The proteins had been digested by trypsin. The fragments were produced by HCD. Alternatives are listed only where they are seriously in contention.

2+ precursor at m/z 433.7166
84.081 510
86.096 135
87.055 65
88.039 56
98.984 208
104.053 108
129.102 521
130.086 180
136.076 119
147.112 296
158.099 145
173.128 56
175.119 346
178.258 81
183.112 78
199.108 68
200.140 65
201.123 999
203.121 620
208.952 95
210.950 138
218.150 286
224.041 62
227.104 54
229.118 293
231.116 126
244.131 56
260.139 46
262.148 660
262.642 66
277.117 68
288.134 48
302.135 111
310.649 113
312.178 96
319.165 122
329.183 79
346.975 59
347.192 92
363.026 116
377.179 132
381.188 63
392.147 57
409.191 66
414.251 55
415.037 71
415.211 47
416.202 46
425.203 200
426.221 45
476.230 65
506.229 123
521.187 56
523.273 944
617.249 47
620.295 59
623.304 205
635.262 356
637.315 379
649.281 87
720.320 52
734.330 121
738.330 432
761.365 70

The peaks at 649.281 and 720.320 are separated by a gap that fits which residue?
The gap equals 71.039 and corresponds to alanine (A), which has a residue mass of 71.037.

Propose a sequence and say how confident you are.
{"KDFEEAK": "firm"}

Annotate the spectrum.
147.112 [y1], 218.150 [y2], 347.192 [y3], 476.230 [y4], 623.304 [y5], 738.330 [y6], 244.131 [b2], 649.281 [b5], 720.320 [b6], 129.102 [y1-H2O], 130.086 [y1-NH3], 200.140 [y2-H2O], 201.123 [y2-NH3], 329.183 [y3-H2O], 227.104 [b2-NH3], 425.203 [precursor-NH3^2+], 392.147 [int DFE], 521.187 [int DFEE], 84.081 [immonium K-NH3], 88.039 [immonium D]

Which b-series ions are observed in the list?
b2, b5 and b6.